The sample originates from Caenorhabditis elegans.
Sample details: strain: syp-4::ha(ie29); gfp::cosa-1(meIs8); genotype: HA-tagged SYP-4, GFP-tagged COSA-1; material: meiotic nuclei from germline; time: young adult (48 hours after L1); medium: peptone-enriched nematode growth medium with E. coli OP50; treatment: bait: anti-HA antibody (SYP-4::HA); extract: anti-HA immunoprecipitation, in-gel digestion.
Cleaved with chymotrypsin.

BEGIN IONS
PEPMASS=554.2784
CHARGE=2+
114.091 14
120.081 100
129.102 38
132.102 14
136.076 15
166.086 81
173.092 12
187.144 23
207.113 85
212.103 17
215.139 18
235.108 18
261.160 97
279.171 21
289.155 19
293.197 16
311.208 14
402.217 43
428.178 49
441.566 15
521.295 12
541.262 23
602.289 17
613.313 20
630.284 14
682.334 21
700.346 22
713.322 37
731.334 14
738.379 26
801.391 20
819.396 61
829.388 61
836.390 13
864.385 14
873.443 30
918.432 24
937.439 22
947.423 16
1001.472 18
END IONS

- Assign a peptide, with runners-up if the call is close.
  KC(cam)IPNSEIF, 99%

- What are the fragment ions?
  Imm-F	120.08
y1	166.09
y2-H2O	261.16
y2	279.17
b3	402.22
int(PNSE)	428.18
int(PNSEI)	541.26
b5	613.31
b6-H2O	682.33
b6	700.35
a7	801.39
b7	829.39

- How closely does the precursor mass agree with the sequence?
  That is an error of -0.7 ppm, since the calculated m/z is 554.2788.

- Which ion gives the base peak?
  Peak m/z 120.081 -> Imm-F: the immonium ion of phenylalanine.

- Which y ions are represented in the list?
  y1 and y2.